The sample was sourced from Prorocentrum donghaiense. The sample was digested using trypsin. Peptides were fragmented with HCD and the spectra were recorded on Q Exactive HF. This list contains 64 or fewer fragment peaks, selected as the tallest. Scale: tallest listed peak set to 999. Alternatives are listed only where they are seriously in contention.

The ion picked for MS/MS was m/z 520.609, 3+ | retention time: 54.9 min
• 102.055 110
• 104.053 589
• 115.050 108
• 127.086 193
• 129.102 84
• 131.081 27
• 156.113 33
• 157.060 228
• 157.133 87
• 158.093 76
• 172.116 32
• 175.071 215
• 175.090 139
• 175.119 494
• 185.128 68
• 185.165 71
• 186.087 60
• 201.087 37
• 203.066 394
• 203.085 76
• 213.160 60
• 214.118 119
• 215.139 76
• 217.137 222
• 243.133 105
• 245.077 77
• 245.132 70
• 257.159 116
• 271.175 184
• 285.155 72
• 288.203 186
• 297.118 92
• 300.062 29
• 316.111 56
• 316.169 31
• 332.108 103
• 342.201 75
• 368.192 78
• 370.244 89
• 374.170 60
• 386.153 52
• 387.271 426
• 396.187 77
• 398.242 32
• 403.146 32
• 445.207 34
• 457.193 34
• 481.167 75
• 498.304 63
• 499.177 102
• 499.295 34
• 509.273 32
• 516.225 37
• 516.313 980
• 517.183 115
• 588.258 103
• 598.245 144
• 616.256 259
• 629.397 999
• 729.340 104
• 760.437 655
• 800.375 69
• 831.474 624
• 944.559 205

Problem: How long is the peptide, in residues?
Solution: It has 15 residues.

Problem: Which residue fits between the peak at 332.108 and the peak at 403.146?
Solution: Observed difference: 71.038. Matching residue: alanine (A). Residue mass: 71.037.

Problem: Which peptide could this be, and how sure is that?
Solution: SDEAGGVLAMLEVIR
Probability: 99%

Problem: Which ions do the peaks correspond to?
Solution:
| m/z | ion |
|---|---|
| 102.06 | immonium E |
| 104.05 | immonium M |
| 115.05 | int. GG |
| 157.13 | int. LA-CO |
| 158.09 | y1-NH3 |
| 175.07 | a2 |
| 175.09 | int. AM-CO |
| 175.12 | y1 |
| 185.13 | int. LA |
| 185.17 | int. VL-CO |
| 186.09 | int. AGG |
| 201.09 | int. EA |
| 203.07 | b2 |
| 203.09 | int. AM |
| 213.16 | int. VL |
| 214.12 | int. GGV |
| 215.14 | int. LE-CO |
| 217.14 | int. ML-CO |
| 243.13 | int. LE |
| 245.08 | int. DE |
| 245.13 | int. ML |
| 271.18 | y2-NH3 |
| 285.16 | int. AGGV |
| 288.20 | y2 |
| 316.11 | int. DEA |
| 316.17 | int. LAM |
| 332.11 | b3 |
| 342.20 | int. LEV |
| 370.24 | y3-NH3 |
| 374.17 | int. MLE |
| 387.27 | y3 |
| 403.15 | b4 |
| 445.21 | int. AMLE |
| 498.30 | y4-H2O |
| 499.18 | b6-H2O |
| 516.31 | y4 |
| 517.18 | b6 |
| 588.26 | a7 |
| 598.25 | b7-H2O |
| 616.26 | b7 |
| 629.40 | y5 |
| 729.34 | b8 |
| 760.44 | y6 |
| 800.38 | b9 |
| 831.47 | y7 |
| 944.56 | y8 |

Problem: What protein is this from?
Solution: RRM domain-containing protein (PCOR1329_LOCUS37341, A0ABN9TAY4, Prorocentrum cordatum), residues 1261 to 1275.